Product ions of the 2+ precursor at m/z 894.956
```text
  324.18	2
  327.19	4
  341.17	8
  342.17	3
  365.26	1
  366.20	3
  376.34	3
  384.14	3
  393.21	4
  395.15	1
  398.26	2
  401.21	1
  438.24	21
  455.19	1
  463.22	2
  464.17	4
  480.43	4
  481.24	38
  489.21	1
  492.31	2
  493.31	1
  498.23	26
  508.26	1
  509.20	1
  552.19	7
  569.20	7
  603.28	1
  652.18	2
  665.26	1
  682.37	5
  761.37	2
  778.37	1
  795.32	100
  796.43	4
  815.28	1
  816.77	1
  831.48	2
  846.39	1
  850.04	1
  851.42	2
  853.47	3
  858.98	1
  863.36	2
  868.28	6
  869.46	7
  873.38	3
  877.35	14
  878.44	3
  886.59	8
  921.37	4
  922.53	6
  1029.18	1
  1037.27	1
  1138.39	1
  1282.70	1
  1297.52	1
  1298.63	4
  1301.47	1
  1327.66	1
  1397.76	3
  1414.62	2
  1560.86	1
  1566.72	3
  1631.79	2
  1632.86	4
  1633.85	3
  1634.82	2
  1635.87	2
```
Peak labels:
y1 +K(tmt) 376.34
y6 921.37
y8²⁺ +TD 569.20
b1 +(tmt)-Y 393.21
b2 +V 492.31
b5 +C(cam)TD 868.28
a2 464.17
Top candidate: (tmt)-YVC(cam)TDC(cam)GTNLK(tmt) (fairly confident)
Formula: C70[13C]8H127N17[15N]2O24S2; Bonds covered: 5 of 10; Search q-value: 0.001; Source protein: PDZ and LIM domain protein 1 (PDLIM1, O00151); Observed mass: 1787.897 Da

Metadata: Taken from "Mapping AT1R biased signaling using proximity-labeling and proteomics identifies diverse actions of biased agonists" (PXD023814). This sample is of Homo sapiens origin. enzyme=trypsin. The fragmentation method was CID. MS2 resolution: low (0.5 m/z tolerance).